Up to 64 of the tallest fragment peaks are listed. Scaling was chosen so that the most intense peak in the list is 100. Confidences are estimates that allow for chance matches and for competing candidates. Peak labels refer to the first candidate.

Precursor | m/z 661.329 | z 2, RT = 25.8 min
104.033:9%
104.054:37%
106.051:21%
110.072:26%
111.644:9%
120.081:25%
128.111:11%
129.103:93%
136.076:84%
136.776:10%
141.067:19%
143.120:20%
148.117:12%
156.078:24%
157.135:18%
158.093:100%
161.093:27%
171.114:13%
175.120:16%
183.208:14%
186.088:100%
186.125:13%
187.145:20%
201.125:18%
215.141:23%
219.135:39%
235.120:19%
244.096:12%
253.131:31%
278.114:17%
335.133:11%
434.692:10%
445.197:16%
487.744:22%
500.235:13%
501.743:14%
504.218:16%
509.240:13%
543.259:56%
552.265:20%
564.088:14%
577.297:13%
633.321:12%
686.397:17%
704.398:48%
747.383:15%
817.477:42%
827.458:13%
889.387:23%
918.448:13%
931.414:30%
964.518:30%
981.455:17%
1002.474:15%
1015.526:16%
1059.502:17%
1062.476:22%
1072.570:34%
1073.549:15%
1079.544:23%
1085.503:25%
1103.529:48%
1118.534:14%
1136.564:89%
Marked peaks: [(106.051, "y1"), (219.135, "y2"), (704.398, "y6"), (817.477, "y7"), (964.518, "y8"), (1079.544, "y9"), (1136.564, "y10"), (186.088, "b2"), (889.387, "b8"), (445.197, "b8 2+"), (1002.474, "b9"), (501.743, "b9 2+"), (1103.529, "b10"), (552.265, "b10 2+"), (201.125, "y2-H2O"), (1072.570, "y10-CH4SO"), (1085.503, "b10-H2O"), (543.259, "b10-H2O 2+"), (158.093, "a2"), (187.145, "LT-CO internal"), (215.141, "LT internal"), (244.096, "AGD internal"), (104.054, "imm(M)")]
Assignment: NAGDM(+15.99)IDRLTLS
Confidence: 99%
Other possibilities: none
PTMs: oxidation on M5 | Molecular formula: C53H92N16O21S | Calculated monoisotopic mass: 1320.6344 Da | Intensity explained: 51% | Bonds covered: 9 of 11 | Measured neutral mass: 1320.643 Da | Termini: one end was not made by the enzyme

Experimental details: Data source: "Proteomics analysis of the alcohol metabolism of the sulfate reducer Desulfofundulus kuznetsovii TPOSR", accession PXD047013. The sample originates from Desulfofundulus sp. TPOSR. Recorded for this sample: strain: TPOSR (DSM 110707); genome: GCF_011393055.1; material: cells; treatment: methanol (20 mM) as electron donor; time: mid-exponential phase. Proteins were proteolysed with trypsin. MS2 spectra: HCD, acquired on Orbitrap Exploris 480.